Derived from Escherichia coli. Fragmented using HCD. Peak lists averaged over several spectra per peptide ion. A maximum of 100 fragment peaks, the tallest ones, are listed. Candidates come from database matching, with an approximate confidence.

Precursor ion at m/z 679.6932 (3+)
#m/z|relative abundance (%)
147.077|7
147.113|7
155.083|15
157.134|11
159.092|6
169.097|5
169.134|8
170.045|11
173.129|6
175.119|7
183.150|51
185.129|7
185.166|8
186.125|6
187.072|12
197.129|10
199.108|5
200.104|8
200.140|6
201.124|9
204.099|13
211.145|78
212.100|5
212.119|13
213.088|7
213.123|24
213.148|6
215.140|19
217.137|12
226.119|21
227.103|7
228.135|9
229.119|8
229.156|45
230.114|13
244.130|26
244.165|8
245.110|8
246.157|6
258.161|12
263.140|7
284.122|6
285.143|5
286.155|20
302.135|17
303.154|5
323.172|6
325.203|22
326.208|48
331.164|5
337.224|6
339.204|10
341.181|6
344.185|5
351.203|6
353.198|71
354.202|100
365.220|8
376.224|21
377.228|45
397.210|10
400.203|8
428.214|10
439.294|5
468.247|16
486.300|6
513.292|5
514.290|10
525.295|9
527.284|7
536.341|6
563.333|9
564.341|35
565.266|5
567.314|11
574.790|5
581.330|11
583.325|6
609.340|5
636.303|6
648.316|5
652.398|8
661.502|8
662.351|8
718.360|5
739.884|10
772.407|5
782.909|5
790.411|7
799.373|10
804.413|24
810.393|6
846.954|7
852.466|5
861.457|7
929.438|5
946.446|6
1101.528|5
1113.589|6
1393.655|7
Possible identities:
1) WVKQISEELHLDEILNA (0.90)
Chemical formula: C92H145N23O29 | Calculated mass: 2036.0579 Da | Explained intensity: 10% | Protein match: Flavodoxin 1 (fldA, P61949) | Location: 160-176 | Order not shown by the fragments: W1-V2, K3-S6, E7-L9, H10-D12, N16-A17
Peak assignments:
159.092: Imm-W
187.072: y2-NH3
204.099: y2
258.161: a2
263.140: b4-NH3^2
286.155: b2
525.295: b4-NH3
574.790: y10-H2O^2
648.316: y11^2
739.884: b12^2
804.413: b13^2
1113.589: b9